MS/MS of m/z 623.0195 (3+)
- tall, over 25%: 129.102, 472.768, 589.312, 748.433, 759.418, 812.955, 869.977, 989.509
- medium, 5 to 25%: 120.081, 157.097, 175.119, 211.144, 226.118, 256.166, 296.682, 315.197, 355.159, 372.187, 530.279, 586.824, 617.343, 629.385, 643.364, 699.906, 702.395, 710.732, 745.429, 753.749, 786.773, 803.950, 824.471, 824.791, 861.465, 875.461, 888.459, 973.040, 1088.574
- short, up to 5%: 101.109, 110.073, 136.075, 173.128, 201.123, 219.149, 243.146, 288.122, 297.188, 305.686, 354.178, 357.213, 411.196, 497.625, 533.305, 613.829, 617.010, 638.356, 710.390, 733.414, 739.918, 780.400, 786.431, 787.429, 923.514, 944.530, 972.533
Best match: KNEPLLLDVTDRAGVAR
ID confidence: confident
Modified residues: none
Formula: C80H139N25O26
Calculated monoisotopic mass: 1866.0323 Da
Precursor error: +2.3 ppm
Cleavages seen: 10 of 16
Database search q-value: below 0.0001
Protein: Zinc metalloprotease (Amuc_1558, B2ULJ2)
Location: 276-292
Organism: Akkermansia muciniphila
Neutral mass: 1866.037 Da
Order not shown by the fragments: V9-D11, R12-A16
Peak annotations: 101.109 = a1, 173.128 = int. VT-CO, 175.119 = y1, 201.123 = int. VT, 211.144 = int. PL, 226.118 = b2-NH3, 243.146 = b2, 315.197 = y6++, 354.178 = b3-H2O, 355.159 = b3-NH3, 372.187 = b3, 472.768 = y9++, 530.279 = y10++, 586.824 = y11++, 617.010 = prec-H2O+++, 617.343 = prec-NH3+++, 629.385 = y6, 643.364 = y12++, 699.906 = y13++, 739.918 = y14-NH3++, 748.433 = y14++, 803.950 = y15-H2O++, 812.955 = y15++, 861.465 = y16-NH3++, 869.977 = y16++, 923.514 = b8, 944.530 = y9
Probably mixed in: GVVTEGIPMVSR [z=2] - 157.097 = b2, 256.166 = b3, 357.213 = b4, 589.312 = y5, 702.395 = y6, 759.418 = y7, 888.459 = y8, 989.509 = y9, 1088.574 = y10

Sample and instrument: The sample analysed here came from Akkermansia muciniphila ATCC BAA-835. The sample: strain: MucT (ATCC BAA-835); material: cells; medium: basal medium; treatment: vehicle control; time: 21 h. Digest: trypsin. Instrument and fragmentation method: Orbitrap Exploris 480, HCD.